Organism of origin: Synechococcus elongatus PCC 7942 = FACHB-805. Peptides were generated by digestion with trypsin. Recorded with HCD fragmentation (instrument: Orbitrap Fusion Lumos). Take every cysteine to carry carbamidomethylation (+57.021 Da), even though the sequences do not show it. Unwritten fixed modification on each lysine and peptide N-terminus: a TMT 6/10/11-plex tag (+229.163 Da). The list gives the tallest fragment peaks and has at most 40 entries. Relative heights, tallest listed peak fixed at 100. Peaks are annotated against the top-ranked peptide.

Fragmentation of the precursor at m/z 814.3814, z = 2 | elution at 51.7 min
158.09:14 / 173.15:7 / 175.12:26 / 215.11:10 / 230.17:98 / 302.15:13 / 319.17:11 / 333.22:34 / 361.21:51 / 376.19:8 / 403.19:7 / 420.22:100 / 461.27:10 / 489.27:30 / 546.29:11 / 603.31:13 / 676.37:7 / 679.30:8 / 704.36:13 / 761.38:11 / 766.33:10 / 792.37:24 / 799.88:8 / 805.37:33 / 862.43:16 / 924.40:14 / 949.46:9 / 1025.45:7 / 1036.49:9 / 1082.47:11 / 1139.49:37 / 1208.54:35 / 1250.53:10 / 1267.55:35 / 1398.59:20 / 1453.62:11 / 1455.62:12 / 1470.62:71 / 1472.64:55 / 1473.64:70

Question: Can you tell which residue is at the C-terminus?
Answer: Arginine, symbol R.

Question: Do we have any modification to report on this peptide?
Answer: None.

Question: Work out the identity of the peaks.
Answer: y1-NH3 at 158.09, y1 at 175.12, y2-NH3 at 215.11, cleaved tag at 230.17, y3-NH3 at 302.15, y3 at 319.17, a1 at 333.22, b1 at 361.21, y4-NH3 at 403.19, y4 at 420.22, a2 at 461.27, b2 at 489.27, b3 at 546.29, b4 at 603.31, a5 at 676.37, y7 at 679.30, b5 at 704.36, b6 at 761.38, y8 at 766.33, precursor-H2O(2+) at 805.37, b7 at 862.43, y10 at 924.40, b8 at 949.46, y11 at 1025.45, b9 at 1036.49, y12 at 1082.47, y13 at 1139.49, b11 at 1208.54, y14-NH3 at 1250.53, y14 at 1267.55

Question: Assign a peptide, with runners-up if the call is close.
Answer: MQGGTGTSSGDTSGR
Posterior probability: 0.99